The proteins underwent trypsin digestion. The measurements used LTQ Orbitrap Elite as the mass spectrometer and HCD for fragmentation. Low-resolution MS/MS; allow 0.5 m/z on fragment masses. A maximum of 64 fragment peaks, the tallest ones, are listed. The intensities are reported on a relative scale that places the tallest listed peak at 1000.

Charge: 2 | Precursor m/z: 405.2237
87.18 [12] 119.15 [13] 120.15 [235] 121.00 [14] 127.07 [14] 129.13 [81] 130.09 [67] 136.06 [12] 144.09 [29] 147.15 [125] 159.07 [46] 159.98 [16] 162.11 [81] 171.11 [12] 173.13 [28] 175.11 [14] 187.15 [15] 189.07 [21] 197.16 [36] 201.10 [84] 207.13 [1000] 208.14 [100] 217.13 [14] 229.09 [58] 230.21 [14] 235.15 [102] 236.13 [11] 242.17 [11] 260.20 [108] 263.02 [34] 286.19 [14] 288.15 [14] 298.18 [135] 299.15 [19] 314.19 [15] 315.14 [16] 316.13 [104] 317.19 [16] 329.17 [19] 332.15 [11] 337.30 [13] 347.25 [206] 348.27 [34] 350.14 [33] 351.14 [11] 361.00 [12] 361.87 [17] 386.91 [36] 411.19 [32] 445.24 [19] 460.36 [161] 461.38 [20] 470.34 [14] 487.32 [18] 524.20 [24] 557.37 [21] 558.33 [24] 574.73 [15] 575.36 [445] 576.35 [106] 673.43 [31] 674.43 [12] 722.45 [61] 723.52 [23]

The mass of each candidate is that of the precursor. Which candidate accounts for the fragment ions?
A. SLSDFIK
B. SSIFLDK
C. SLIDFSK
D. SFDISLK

(D)

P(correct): 0.99
Labelled peaks: imm F = 120.15, y1-H2O = 129.13, y1 = 147.15, a2 = 207.13, b2 = 235.15, y2 = 260.20, y3 = 347.25, b3 = 350.14, b3 13C = 351.14, y4 = 460.36, y4 13C = 461.38, y5-H2O = 557.37, y5-NH3 = 558.33, y5 = 575.36, y5 13C = 576.35, y6 = 722.45, y6 13C = 723.52